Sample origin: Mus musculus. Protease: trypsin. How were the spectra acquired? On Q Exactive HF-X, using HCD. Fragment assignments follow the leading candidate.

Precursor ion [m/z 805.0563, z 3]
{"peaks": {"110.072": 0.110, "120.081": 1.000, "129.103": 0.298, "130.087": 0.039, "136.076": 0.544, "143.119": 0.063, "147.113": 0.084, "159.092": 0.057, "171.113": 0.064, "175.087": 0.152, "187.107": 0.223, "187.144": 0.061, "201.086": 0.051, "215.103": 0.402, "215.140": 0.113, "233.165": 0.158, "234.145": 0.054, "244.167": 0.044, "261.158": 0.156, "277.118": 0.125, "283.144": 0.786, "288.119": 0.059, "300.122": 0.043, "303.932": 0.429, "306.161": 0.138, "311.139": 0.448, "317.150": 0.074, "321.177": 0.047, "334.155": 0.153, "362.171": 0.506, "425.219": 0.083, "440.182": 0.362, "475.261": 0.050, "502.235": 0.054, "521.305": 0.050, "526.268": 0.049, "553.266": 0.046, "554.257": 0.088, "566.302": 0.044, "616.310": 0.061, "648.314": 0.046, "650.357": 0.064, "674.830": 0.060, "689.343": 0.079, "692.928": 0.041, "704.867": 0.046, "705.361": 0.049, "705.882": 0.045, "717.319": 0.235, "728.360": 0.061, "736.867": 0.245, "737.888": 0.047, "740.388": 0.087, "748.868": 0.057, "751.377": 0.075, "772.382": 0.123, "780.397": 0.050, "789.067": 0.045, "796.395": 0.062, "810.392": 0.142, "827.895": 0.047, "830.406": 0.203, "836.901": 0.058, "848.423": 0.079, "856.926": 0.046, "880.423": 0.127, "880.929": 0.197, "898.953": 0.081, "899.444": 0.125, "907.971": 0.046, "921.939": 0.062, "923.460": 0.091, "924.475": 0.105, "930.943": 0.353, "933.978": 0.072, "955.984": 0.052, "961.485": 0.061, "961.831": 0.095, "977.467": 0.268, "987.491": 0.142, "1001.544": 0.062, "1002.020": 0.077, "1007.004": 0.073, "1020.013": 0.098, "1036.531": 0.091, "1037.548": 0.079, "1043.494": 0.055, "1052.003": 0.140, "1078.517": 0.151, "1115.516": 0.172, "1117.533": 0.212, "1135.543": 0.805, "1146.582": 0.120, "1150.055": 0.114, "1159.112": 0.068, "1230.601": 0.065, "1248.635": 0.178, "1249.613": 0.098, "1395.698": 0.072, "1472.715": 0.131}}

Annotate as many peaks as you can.
110.072 = imm(H); 120.081 = imm(F); 129.103 = y1-18; 130.087 = y1-17; 136.076 = imm(Y); 147.113 = y1; 234.145 = y2; 283.144 = a2; 288.119 = internal SEA; 311.139 = b2; 321.177 = y3; 440.182 = b3; 553.266 = b4; 704.867 = y12-64^2+; 728.360 = y12-17^2+; 736.867 = y12^2+; 740.388 = y13-64^2+; 772.382 = y13^2+; 827.895 = y14-18^2+; 836.901 = y14^2+; 848.423 = y15-64^2+; 880.423 = y15^2+; 880.929 = y15^2+ isotope; 898.953 = y16-64^2+; 921.939 = y16-18^2+; 930.943 = y16^2+; 987.491 = y17^2+; 1020.013 = y18-64^2+; 1043.494 = y18-17^2+; 1052.003 = y18^2+; 1115.516 = y9; 1472.715 = y12

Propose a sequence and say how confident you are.
YFEITSEAPFLHYLSM(+15.99)FSSK
Match probability: 99%
Close rivals: nothing close
Probably co-isolated: DVFLGTFLYEYSR, charge 2, m/z 805.40; its peaks: 215.103 = b2; 362.171 = b3; 554.257 = y4; 717.319 = y5; 780.397 = b7; 830.406 = y6; 977.467 = y7; 1078.517 = y8; 1135.543 = y9; 1248.635 = y10; 1395.698 = y11